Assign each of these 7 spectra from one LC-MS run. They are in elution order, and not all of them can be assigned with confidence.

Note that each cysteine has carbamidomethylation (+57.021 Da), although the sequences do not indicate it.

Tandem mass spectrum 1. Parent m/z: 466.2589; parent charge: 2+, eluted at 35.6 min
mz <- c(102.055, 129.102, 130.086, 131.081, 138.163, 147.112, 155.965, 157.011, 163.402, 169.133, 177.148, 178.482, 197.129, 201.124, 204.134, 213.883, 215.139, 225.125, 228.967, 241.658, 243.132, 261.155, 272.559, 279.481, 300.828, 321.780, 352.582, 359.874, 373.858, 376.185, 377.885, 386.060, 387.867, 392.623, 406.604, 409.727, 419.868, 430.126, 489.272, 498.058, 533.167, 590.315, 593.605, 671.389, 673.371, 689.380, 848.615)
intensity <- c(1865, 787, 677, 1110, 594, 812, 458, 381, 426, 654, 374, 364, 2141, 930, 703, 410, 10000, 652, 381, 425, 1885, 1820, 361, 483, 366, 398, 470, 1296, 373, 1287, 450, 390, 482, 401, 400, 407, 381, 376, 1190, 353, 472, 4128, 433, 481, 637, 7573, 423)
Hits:
#1 [+42.0106]-SIVTLDGGK (almost certain, 99%)
Molecular formula: C40H70N10O15
Mass error: +1.1 ppm
Species: Homo sapiens
Peak identities:
| m/z | ion |
|---|---|
| 102.055 | a1 |
| 129.102 | y1-H2O |
| 130.086 | y1-NH3 |
| 147.112 | y1 |
| 201.124 | internal VT |
| 204.134 | y2 |
| 215.139 | a2 |
| 225.125 | b2-H2O |
| 243.132 | b2 |
| 261.155 | y3 |
| 376.185 | y4 |
| 489.272 | y5 |
| 590.315 | y6 |
| 689.380 | y7 |

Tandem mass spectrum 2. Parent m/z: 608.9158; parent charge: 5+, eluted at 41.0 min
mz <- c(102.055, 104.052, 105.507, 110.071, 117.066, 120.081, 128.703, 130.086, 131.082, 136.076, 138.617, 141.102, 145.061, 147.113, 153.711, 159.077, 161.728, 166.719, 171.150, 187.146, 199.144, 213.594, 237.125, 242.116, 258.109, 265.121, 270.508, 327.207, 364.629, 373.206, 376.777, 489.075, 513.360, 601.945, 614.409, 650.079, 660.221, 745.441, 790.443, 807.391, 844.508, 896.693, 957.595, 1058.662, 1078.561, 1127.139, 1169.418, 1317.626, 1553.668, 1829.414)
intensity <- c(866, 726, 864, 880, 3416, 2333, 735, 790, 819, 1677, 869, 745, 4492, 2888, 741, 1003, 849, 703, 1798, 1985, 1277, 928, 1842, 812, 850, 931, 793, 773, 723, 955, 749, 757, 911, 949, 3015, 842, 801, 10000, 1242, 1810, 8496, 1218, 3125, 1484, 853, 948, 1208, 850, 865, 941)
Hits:
#1 SGNEGREFYMRQTGPISATLVMTRPIK selected as M+1 (highly likely, 85%)
Molecular formula: C131H215N39O40S2
Species: Homo sapiens
Peak identities:
| m/z | ion |
|---|---|
| 102.055 | E immonium |
| 104.052 | M immonium |
| 117.066 | a2 |
| 120.081 | F immonium |
| 130.086 | y1-NH3 |
| 131.082 | internal TG-CO |
| 136.076 | Y immonium |
| 145.061 | b2 |
| 147.113 | y1 |
| 159.077 | internal TG |
| 373.206 | internal ISAT |
| 745.441 | y6 |
| 844.508 | y7 |
| 957.595 | y8 |

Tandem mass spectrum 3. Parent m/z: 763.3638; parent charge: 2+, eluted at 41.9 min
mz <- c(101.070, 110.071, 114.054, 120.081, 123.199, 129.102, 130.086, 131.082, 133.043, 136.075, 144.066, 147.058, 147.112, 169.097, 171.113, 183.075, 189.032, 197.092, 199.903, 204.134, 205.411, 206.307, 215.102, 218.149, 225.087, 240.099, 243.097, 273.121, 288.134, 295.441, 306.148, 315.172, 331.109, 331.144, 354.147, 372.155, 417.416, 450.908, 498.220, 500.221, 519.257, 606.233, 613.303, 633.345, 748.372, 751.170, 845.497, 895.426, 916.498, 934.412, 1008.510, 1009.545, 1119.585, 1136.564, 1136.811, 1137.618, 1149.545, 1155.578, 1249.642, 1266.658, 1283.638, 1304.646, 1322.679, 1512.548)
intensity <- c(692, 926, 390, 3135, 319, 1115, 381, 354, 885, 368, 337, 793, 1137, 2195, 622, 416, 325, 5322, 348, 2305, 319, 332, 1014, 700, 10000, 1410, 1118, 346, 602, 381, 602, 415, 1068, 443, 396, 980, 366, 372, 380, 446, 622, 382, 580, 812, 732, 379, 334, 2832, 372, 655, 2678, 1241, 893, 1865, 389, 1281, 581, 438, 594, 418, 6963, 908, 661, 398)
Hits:
#1 [+42.0106]-EAFQLFDRTGDGK (almost certain, 99%)
Molecular formula: C67H100N18O23
Mass error: -5.1 ppm
Species: Homo sapiens
Peak identities:
| m/z | ion |
|---|---|
| 101.070 | Q immonium |
| 120.081 | F immonium |
| 129.102 | y1-H2O |
| 130.086 | y1-NH3 |
| 144.066 | a1 |
| 147.112 | y1 |
| 204.134 | y2 |
| 215.102 | a2 |
| 225.087 | b2-H2O |
| 243.097 | b2 |
| 372.155 | b3-H2O |
| 613.303 | b5-H2O |
| 895.426 | y8 |
| 1008.510 | y9 |
| 1136.564 | y10 |
| 1283.638 | y11 |

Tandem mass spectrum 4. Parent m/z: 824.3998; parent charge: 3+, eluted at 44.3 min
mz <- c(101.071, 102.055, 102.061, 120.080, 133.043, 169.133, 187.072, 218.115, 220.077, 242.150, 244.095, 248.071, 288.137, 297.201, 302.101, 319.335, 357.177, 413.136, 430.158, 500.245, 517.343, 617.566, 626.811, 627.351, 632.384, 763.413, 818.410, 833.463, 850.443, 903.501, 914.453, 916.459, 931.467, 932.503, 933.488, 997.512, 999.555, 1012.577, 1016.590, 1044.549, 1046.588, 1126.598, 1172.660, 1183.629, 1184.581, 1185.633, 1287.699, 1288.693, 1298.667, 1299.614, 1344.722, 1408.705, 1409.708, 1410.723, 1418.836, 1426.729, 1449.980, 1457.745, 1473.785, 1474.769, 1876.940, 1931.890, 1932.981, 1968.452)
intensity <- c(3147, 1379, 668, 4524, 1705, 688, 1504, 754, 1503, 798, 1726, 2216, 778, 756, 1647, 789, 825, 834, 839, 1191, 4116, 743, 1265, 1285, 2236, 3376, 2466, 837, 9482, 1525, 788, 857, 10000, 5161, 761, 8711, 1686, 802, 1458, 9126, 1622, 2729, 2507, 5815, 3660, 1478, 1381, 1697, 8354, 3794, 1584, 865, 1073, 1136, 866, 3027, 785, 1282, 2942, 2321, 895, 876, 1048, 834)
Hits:
#1 CSVIRDSLLQ[+0.9840]DGEFSMDLRTK (about even, 60%)
#2 CSVIRDSLLQDGEFSMDLRTK selected as M+1 (less likely, 30%)
A deamidated peptide is hard to tell from a heavier isotope of the unmodified one.
Species: Homo sapiens
Peak identities for the first candidate:
| m/z | ion |
|---|---|
| 102.055 | E immonium |
| 120.080 | F immonium |
| 133.043 | a1 |
| 187.072 | internal GE |
| 220.077 | a2 |
| 248.071 | b2 |
| 302.101 | internal Q[+0.9840]DG |
| 357.177 | b6-H2O^2 |
| 517.343 | y4 |
| 763.413 | y6 |
| 850.443 | y7 |
| 931.467 | b8 |
| 997.512 | y8 |
| 1044.549 | b9 |

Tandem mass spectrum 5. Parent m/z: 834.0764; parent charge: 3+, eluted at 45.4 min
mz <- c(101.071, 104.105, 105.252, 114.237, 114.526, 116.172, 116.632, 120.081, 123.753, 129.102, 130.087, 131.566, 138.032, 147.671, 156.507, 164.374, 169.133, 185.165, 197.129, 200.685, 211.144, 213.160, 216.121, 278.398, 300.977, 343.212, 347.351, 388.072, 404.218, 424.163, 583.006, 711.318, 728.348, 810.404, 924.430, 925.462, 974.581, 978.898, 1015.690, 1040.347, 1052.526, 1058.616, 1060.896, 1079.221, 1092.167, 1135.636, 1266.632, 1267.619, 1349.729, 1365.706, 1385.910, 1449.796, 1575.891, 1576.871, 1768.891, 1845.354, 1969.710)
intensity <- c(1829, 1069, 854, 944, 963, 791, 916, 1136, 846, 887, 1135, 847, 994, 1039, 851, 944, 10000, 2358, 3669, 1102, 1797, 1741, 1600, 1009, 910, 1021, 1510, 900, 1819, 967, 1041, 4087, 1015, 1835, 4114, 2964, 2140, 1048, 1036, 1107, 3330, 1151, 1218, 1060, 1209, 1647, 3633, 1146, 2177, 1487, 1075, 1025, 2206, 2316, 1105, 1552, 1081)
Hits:
#1 PVN[+0.9840]TFVHEPLVDVQNVCFQEK (less likely, 35%)
#2 PVNTFVHEPLVDVQ[+0.9840]NVCFQEK (less likely, 20%)
The site of the modification is ambiguous.
Peak identities for the first candidate:
| m/z | ion |
|---|---|
| 101.071 | Q immonium |
| 120.081 | F immonium |
| 129.102 | y1-H2O |
| 130.087 | y1-NH3 |
| 169.133 | a2 |
| 197.129 | b2 |
| 404.218 | y3 |
| 711.318 | y5 |
| 924.430 | y7 |

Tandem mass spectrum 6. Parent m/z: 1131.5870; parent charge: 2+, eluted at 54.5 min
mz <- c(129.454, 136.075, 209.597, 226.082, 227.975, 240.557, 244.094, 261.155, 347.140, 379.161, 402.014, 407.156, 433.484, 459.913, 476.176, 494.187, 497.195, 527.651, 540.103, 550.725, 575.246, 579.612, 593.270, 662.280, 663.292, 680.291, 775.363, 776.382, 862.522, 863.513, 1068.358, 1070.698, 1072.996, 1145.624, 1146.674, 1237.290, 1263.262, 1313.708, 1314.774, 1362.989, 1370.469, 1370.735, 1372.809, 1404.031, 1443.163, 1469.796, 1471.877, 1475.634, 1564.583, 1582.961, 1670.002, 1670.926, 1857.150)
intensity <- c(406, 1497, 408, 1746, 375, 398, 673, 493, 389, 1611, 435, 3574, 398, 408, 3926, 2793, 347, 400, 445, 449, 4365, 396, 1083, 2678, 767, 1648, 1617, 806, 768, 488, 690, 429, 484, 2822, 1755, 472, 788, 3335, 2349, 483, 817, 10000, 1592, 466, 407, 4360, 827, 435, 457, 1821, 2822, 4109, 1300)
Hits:
#1 [+42.0106]-SNYSVSLVGPAPWGFRLQGGK (highly likely, 90%)
Molecular formula: C104H156N28O29
Mass error: +0.1 ppm
Species: Homo sapiens
Peak identities:
| m/z | ion |
|---|---|
| 136.075 | Y immonium |
| 226.082 | b2-H2O |
| 244.094 | b2 |
| 261.155 | y3 |
| 379.161 | a3 |
| 407.156 | b3 |
| 476.176 | b4-H2O |
| 494.187 | b4 |
| 575.246 | b5-H2O |
| 662.280 | b6-H2O |
| 680.291 | b6 |
| 775.363 | b7-H2O |
| 1145.624 | y10 |
| 1313.708 | y12 |
| 1370.735 | y13 |
| 1469.796 | y14 |

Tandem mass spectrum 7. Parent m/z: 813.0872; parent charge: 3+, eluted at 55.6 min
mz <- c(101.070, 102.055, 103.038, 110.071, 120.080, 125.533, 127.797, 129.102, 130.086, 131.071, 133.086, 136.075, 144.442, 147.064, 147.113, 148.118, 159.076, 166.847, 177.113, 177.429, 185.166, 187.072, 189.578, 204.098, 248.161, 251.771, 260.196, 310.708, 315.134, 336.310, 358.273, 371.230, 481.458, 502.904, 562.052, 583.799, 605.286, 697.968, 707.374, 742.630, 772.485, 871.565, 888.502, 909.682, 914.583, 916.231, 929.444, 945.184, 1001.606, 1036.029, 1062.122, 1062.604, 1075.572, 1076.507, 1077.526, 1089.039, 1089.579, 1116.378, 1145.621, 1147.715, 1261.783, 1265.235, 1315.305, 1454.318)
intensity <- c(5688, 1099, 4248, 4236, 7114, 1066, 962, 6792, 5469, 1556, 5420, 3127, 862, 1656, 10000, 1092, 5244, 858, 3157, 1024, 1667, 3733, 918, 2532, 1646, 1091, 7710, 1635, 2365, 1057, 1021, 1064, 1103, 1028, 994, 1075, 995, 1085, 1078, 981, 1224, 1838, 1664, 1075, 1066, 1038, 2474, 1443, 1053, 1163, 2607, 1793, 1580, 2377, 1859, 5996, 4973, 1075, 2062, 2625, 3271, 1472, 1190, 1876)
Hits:
#1 DAQSNAARDFVNYLVRINEIK selected as M+1 (about even, 40%)
#2 DAQSNAARDFVNYLVRIN[+0.9840]EIK (less likely, 5%)
#3 DAQSN[+0.9840]AARDFVNYLVRINEIK (less likely, 5%)
#4 DAQSNAARDFVN[+0.9840]YLVRINEIK (less likely, 5%)
Peak identities for the first candidate:
| m/z | ion |
|---|---|
| 101.070 | Q immonium |
| 102.055 | E immonium |
| 120.080 | F immonium |
| 129.102 | y1-H2O |
| 130.086 | y1-NH3 |
| 136.075 | Y immonium |
| 147.113 | y1 |
| 148.118 | y1 isotope |
| 159.076 | a2 |
| 187.072 | b2 |
| 260.196 | y2 |
| 371.230 | y3-H2O |
| 1089.039 | b19^2 |

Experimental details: The sample analysed here came from Homo sapiens. For digestion, trypsin was used. MS/MS fragmentation: HCD.